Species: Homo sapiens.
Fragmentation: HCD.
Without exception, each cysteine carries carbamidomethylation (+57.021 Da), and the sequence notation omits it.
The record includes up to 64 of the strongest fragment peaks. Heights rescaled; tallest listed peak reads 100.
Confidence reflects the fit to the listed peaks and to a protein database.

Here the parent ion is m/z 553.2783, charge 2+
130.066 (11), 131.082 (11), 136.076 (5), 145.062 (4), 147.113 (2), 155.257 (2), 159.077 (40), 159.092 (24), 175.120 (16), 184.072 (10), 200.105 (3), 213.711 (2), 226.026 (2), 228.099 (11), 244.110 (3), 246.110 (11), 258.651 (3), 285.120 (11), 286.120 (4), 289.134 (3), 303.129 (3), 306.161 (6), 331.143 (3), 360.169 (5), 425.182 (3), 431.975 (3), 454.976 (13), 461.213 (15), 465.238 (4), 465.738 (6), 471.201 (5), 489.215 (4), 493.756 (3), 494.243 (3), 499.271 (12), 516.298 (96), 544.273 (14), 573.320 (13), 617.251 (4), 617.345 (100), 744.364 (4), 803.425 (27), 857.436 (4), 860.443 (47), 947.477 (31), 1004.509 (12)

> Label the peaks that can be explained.
131.082 a2 | 145.062 internal GS | 159.077 b2 | 159.092 imm W | 175.120 y1 | 228.099 b3-H2O | 244.110 internal GW | 246.110 b3 | 285.120 b4-H2O | 289.134 y2-NH3 | 303.129 b4 | 306.161 y2 | 331.143 internal SGW | 461.213 a5 | 465.238 y8-H2O++ | 471.201 b5-H2O | 489.215 b5 | 493.756 y9-H2O++ | 494.243 y9-NH3++ | 499.271 y4-NH3 | 516.298 y4 | 544.273 p-H2O++ | 617.345 y5 | 803.425 y6 | 860.443 y7 | 947.477 y8 | 1004.509 y9

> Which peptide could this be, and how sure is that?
{"TGSGWTPLMR": 0.99}